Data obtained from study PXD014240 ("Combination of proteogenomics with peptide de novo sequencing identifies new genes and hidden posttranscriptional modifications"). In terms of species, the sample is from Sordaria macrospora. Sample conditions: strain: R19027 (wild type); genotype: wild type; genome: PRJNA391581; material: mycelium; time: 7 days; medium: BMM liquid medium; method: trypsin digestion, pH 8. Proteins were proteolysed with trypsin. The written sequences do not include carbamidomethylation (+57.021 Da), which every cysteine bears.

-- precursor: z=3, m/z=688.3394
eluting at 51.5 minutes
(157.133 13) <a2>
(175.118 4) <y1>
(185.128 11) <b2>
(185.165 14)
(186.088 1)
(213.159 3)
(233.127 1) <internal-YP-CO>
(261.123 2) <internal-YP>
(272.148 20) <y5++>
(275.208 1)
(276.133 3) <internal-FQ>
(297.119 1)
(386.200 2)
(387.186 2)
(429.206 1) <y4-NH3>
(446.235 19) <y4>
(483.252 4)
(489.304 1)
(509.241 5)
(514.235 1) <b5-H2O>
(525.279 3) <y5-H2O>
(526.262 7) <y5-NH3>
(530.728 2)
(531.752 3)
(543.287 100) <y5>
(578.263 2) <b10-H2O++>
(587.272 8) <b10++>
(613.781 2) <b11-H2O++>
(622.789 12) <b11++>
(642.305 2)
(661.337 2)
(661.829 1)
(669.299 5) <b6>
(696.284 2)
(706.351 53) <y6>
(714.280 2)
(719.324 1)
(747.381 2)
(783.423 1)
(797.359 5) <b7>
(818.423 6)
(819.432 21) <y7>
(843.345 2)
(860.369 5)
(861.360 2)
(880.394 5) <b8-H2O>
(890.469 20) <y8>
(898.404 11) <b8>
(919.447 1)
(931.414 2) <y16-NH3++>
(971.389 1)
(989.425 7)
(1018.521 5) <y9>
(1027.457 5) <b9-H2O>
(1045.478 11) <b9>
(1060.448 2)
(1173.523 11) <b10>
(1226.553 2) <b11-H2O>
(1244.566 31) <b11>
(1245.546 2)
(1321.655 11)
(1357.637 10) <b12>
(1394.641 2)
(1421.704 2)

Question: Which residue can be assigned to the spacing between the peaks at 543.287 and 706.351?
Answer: A residue mass of 163.063, that of tyrosine (Y), matches the observed gap of 163.064.

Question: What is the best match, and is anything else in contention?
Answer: ALESMHQTFQALYPPSSR 99%

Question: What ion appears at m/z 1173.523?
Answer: The m/z 1173.523 peak is b10, meaning the first 10 residues (ALESMHQTFQ), charge 1+.